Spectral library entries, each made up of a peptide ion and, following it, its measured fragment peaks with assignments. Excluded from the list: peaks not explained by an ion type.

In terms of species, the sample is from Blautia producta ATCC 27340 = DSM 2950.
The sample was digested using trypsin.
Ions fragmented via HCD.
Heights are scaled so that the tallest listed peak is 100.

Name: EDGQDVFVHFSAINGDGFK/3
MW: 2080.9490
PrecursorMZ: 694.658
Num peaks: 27
101.071 23 imm. Q
102.055 67 a1
110.071 49 imm. H
120.080 94 imm. F
129.102 69 y1-H2O
130.086 22 y1-NH3
147.112 68 y1
217.081 31 a2
227.066 75 b2-H2O
245.075 34 b2
284.087 39 b3-H2O
301.113 53 internal DGQ
351.200 60 y3
362.171 26 internal DVF
384.202 41 internal FVH
527.171 61 b5-H2O
596.793 76 y11 2+
637.291 56 y6
646.316 35 y12 2+
719.857 41 y13 2+
720.354 43 y13 2+ 13C
750.369 30 y7
821.413 41 y8
826.906 35 y15 2+
908.444 100 y9
1055.513 84 y10
1192.575 58 y11
How sure: high, 99%